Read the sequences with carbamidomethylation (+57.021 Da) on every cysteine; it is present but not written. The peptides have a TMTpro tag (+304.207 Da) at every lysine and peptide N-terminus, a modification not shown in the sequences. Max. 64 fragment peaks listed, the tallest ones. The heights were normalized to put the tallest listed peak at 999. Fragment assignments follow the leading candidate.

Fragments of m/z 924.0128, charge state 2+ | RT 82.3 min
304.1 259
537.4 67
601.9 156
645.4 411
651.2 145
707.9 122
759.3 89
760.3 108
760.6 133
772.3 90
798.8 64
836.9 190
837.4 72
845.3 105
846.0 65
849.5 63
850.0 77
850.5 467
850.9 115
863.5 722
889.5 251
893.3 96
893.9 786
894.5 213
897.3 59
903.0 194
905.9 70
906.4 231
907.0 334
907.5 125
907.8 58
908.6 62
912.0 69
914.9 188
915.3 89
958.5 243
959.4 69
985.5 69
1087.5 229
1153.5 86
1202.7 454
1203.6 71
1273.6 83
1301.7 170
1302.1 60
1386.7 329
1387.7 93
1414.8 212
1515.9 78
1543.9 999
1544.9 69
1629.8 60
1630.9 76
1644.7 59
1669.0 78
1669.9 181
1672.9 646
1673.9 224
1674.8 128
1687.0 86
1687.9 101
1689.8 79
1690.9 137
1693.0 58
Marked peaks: y2 = 304.1 | y5 = 645.4 | y7 = 845.3 | y8 = 958.5 | y9 = 1087.5 | y11 = 1273.6 | y12 = 1386.7 | b4 = 760.6 | b5 = 889.5 | b7^2 = 537.4 | b8 = 1202.7 | b8^2 = 601.9 | b9 = 1301.7 | b10 = 1414.8 | b10^2 = 707.9 | b11 = 1543.9 | b12 = 1672.9 | b12^2 = 836.9 | b6-NH3 = 985.5 | a11 = 1515.9 | precursor-H2O^2 = 914.9 | y8 M+1 = 959.4 | b8 M+1 = 1203.6 | y12 M+1 = 1387.7 | b11 M+1 = 1544.9 | b12 M+1 = 1673.9
Sequence: RLGEELAEVIEER
Confidence: 99%
Chemical formula: C73[13C]7H136N20[15N]2O27
Share of listed intensity explained: 51%
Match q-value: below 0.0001
Protein match: Transcriptional regulator, TetR family (KY5_0344, A0A291Q195)
Species: Streptomyces formicae

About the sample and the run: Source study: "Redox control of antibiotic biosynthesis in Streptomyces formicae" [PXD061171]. Organism of origin: Streptomyces formicae. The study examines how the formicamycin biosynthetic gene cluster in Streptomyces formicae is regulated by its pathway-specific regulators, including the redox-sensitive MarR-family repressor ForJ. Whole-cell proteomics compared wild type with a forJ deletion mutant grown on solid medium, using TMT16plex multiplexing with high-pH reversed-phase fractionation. Recorded for this sample: material: whole-cell biomass; medium: SFM agar; time: 5 days growth. Enzymatic digestion was performed using trypsin. The spectra come from Orbitrap Eclipse, and fragmentation was by CID. Fragments were measured at unit resolution, so match them within 0.5 m/z.